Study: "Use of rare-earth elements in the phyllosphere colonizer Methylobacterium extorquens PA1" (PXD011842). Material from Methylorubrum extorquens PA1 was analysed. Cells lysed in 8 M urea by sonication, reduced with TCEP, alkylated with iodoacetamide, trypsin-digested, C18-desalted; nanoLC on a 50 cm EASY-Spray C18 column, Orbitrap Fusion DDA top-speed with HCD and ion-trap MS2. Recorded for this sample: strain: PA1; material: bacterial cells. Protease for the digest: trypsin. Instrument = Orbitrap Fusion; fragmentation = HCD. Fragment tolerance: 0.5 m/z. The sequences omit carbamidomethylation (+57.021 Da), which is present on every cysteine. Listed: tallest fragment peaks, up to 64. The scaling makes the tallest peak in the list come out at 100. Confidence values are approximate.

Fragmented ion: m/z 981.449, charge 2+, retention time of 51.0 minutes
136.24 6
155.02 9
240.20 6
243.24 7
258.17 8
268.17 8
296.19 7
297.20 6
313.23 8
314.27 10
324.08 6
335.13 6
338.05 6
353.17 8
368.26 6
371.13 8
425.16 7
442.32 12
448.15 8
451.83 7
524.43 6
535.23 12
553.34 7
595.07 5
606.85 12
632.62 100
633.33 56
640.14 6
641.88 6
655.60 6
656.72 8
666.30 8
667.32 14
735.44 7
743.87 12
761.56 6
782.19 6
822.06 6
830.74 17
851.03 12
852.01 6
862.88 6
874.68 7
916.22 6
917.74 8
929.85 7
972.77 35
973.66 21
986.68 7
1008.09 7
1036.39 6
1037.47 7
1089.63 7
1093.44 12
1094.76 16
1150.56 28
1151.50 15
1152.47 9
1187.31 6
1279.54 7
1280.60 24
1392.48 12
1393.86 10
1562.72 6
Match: QAIEQLEGGGEDEASLCR
ID confidence: confident
Other possibilities: -
Modified residues: only the fixed ones
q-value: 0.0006
Interpreted peaks:
296.19: b3-NH3
313.23: b3
335.13: y2
425.16: b4-NH3
442.32: b4
448.15: y3
535.23: y4
553.34: b5-NH3
666.30: b6-NH3
735.44: y6
972.77: precursor-H2O++
1036.39: y9
1093.44: y10
1150.56: y11
1151.50: y11 13C
1279.54: y12
1392.48: y13